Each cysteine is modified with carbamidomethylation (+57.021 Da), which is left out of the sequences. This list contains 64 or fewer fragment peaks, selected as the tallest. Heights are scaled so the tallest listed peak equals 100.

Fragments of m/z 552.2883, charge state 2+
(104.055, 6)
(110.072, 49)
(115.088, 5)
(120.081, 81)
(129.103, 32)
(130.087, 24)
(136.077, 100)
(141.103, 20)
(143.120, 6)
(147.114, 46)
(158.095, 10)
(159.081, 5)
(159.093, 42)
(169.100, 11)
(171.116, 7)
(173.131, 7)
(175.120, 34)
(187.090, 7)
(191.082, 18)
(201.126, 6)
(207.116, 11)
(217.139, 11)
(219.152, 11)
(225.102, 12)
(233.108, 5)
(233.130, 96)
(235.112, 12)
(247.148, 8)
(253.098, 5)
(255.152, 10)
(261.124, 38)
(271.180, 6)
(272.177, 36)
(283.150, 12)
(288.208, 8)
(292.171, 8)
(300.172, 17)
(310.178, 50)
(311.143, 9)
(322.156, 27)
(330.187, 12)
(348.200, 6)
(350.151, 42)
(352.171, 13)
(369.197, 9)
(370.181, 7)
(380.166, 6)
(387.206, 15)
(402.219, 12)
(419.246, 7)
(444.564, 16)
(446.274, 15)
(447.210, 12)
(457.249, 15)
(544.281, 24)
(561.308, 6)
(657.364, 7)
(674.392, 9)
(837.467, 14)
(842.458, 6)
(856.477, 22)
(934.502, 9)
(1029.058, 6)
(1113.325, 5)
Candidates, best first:
1. PYWISFYK (prob. 99%)
Calculated monoisotopic mass: 1102.5488 Da
Explained intensity: 60%
Taxon: Clonorchis sinensis
Neutral mass: 1102.562 Da
Ion assignments: imm. Y = 136.077 | a2 = 233.130 | imm. F = 120.081 | y2 = 310.178 | y1 = 147.114 | imm. W = 159.093 | int. YW = 350.151 | b2 = 261.124 | int. WI-CO = 272.177 | y1-H2O = 129.103 | int. YW-CO = 322.156 | y1-NH3 = 130.087 | y4 = 544.281 | int. WI = 300.172 | y3 = 457.249 | int. WIS = 387.206 | b3 = 447.210 | int. FY = 311.143 | int. WIS-H2O = 369.197 | y5 = 657.364 | int. IS = 201.126

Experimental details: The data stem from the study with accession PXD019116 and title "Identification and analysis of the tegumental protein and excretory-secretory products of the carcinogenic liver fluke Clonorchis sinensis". Organisms in this study: Rattus norvegicus and Clonorchis sinensis. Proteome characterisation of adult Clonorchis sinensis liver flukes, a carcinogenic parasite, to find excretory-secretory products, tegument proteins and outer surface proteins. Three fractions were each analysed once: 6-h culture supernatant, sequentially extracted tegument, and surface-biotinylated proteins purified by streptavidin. Protease used: trypsin. What were the spectra measured on? LTQ Orbitrap Elite.